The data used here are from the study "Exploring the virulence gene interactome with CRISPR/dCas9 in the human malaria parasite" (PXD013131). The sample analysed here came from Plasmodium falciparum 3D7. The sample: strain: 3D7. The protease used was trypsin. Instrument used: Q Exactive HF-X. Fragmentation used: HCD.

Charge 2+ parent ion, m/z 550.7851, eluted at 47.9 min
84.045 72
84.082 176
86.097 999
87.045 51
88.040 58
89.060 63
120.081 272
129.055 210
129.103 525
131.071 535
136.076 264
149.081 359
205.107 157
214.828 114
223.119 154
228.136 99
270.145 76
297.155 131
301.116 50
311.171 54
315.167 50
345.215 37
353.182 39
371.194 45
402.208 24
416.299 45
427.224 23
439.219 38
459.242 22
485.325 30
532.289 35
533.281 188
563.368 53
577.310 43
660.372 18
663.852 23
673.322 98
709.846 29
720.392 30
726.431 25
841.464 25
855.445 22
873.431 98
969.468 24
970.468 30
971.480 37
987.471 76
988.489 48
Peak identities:
| m/z | ion |
|---|---|
| 439.219 | y(3) |
| 673.322 | y(5) |
| 873.431 | y(7) |
| 987.471 | y(8) |
| 228.136 | b(2) |
| 315.167 | b(3) |
| 129.103 | y(1)-H2O |
| 969.468 | y(8)-H2O |
| 970.468 | y(8)-NH3 |
| 297.155 | b(3)-H2O |
| 84.045 | immonium E-H2O |
| 84.082 | immonium K-NH3 |
| 86.097 | immonium L/I |
| 120.081 | immonium F |
| 136.076 | immonium Y |
ID: INSLSFYEK [very high, 98%]
Chemical formula: C51H77N11O16
Precursor mass error: +0.6 ppm
Explained intensity: 52%
Bond coverage: 5 of 8
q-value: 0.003
Neutral mass: 1099.556 Da